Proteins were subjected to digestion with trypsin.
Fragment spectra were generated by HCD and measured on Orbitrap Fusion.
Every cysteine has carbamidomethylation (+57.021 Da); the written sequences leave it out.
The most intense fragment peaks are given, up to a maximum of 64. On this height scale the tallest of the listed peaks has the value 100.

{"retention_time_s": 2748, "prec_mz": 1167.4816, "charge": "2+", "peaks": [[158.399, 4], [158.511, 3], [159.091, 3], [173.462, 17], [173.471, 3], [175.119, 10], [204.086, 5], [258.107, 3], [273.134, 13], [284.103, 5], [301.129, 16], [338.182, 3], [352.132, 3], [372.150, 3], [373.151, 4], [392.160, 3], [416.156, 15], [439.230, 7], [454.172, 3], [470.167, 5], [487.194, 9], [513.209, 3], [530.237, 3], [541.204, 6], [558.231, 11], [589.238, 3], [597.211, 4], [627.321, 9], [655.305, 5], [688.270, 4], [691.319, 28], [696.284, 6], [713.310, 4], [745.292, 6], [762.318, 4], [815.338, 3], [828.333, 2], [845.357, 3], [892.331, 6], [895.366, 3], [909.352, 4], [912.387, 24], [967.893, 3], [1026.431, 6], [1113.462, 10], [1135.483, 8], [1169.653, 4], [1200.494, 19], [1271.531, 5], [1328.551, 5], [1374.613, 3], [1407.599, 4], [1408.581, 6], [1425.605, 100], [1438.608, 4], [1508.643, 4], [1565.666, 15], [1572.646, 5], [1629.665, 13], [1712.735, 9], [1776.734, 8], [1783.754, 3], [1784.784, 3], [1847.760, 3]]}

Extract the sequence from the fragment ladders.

The precursor at m/z 1167.4816, charge 2+, has a neutral mass of 2332.949 Da.

Starting from water plus a proton (19.018), the y series reads from the C-terminus:
y1 175.119: +156.101 = R
y2 338.182: +163.063 = Y
y3 439.230: +101.048 = T
y5 655.305: +216.075 = a gap that fits D + T, or E + S (order open)
y6 815.338: +160.033 = C(+57.02)
y7 912.387: +97.049 = P
y8 1026.431: +114.044 = N
y9 1113.462: +87.031 = S
y10 1200.494: +87.032 = S
y11 1271.531: +71.037 = A
y12 1328.551: +57.020 = G
y13 1425.605: +97.054 = P
y14 1572.646: +147.041 = M(+15.99)
y15 1629.665: +57.019 = G
y16 1776.734: +147.069 = F
y17 1847.760: +71.026 = A
Subtract the last y ion from the whole peptide (MH+): 486.20 = residues left unassigned

b fragments, read from the N-terminus, starting with one proton (1.007):
b2 301.129: +300.122 = a gap that fits H + Y, or N + W (order open)
b3 416.156: +115.027 = D
b4 487.194: +71.038 = A
b5 558.231: +71.037 = A
b7 762.318: +204.087 = a gap that fits F + G (order open)
b8 909.352: +147.034 = M(+15.99)

Sequence with mass gaps: <gap 300.122>DAAFGM(ox)PGASSNPC<gap 216.075>TYR.

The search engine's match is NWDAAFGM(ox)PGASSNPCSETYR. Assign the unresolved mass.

NW accounts for the 300.122 gap (calc. 300.122).
SE accounts for the 216.075 gap (calc. 216.075).
Peptide mass: 2332.948 Da (calculated).

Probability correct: 99%
Ion assignments: 159.091 [immonium W] | 175.119 [y1] | 258.107 [DAA internal] | 273.134 [a2] | 284.103 [b2-NH3] | 301.129 [b2] | 338.182 [y2] | 352.132 [FGM(ox) internal] | 373.151 [WDA internal] | 416.156 [b3] | 439.230 [y3] | 470.167 [b4-NH3] | 487.194 [b4] | 530.237 [a5] | 541.204 [b5-NH3] | 558.231 [b5] | 655.305 [y5] | 688.270 [b6-NH3] | 713.310 [y13²⁺] | 745.292 [b7-NH3] | 762.318 [b7] | 815.338 [y6] | 845.357 [b8-CH4SO] | 892.331 [b8-NH3] | 895.366 [y7-NH3] | 909.352 [b8] | 912.387 [y7] | 1026.431 [y8] | 1113.462 [y9] | 1135.483 [p-CH4SO²⁺] | 1200.494 [y10] | 1271.531 [y11] | 1328.551 [y12] | 1407.599 [y13-H2O] | 1408.581 [y13-NH3] | 1425.605 [y13] | 1508.643 [y14-CH4SO] | 1565.666 [y15-CH4SO] | 1572.646 [y14] | 1629.665 [y15] | 1712.735 [y16-CH4SO] | 1776.734 [y16] | 1847.760 [y17]